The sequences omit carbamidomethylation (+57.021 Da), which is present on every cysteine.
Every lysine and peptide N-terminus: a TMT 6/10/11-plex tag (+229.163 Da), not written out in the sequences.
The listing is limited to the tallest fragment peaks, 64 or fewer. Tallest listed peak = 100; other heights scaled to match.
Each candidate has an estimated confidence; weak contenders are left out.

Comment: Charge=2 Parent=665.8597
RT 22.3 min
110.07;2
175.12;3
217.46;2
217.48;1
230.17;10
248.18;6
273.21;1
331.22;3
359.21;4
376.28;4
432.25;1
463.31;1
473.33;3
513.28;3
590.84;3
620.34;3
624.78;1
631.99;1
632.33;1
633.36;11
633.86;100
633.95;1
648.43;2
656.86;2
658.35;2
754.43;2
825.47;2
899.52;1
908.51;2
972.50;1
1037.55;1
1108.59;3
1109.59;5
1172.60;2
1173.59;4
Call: EM(+15.99)ASGFSK
Probability: 0.90
Next best: none close
Theoretical neutral mass: 1329.7004 Da; Mass error: +3.3 ppm; Share of listed intensity explained: 67%; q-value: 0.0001; Precursor neutral mass: 1329.705 Da
Peak annotations: intact tag 230.17; a1 331.22; b1 359.21; y1 376.28; y2 463.31; p-CH4SO++ 633.86; p-H2O++ 656.86; y5 754.43; y6 825.47; y7-CH4SO 908.51; y7 972.50

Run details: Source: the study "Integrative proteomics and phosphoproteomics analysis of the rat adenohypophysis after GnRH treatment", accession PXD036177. Organism(s): Rattus norvegicus. Sample details: material: adenohypophysis; multiplexed conditions: negative control and GnRH (gonadorelin) treated. Digestion enzyme: trypsin. Instrument: Q Exactive HF, HCD.